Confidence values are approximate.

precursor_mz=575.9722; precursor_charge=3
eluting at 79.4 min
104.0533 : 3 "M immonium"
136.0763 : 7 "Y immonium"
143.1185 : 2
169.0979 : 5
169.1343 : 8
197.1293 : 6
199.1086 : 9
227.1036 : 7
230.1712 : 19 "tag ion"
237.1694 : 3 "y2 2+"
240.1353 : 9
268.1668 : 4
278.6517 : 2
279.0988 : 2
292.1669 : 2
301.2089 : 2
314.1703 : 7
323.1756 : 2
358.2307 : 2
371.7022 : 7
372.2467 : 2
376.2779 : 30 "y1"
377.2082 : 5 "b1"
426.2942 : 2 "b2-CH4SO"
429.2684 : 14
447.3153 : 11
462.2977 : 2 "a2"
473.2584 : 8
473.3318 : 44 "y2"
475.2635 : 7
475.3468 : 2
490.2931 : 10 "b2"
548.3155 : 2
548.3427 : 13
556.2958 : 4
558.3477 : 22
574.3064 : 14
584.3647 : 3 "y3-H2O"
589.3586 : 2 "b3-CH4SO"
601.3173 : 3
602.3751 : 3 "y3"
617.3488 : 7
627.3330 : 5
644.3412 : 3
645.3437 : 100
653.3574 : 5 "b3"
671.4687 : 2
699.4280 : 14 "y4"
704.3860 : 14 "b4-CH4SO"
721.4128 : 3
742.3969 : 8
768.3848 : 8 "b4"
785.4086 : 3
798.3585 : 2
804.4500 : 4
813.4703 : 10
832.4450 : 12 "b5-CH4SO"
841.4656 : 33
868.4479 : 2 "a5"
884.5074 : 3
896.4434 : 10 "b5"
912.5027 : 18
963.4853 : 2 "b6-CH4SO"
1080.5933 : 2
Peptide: (+229.16)-M(+15.99)IYDQMPEPK(+229.16) - 0.99
PTMs: a TMT 6/10/11-plex tag on the N-terminus, oxidation on M1 and a TMT 6/10/11-plex tag on K10
Theoretical neutral mass: 1724.8883 Da
Matched intensity: 35%
Cleavages seen: 9 of 9
From protein: NADH-quinone oxidoreductase subunit B (nuoB, B8FRK6)
Position in protein: 95-104
Taxon: Desulfitobacterium hafniense
Precursor neutral mass: 1724.895 Da
Order taken from the database: none

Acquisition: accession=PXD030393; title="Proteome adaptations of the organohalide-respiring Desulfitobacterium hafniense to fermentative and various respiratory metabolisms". Sample species: Desulfitobacterium hafniense DCB-2. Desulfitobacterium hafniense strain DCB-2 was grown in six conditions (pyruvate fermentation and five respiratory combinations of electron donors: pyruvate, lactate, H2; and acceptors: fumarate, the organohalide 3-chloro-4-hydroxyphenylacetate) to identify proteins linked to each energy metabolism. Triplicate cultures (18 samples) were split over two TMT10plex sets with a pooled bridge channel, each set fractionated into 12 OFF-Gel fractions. Conditions of this sample: strain: DCB-2; material: cells; extract: OFF-Gel peptide fraction; fraction: 02. Digestion protease: trypsin. Spectra were acquired by HCD fragmentation; the instrument was Orbitrap Fusion Lumos.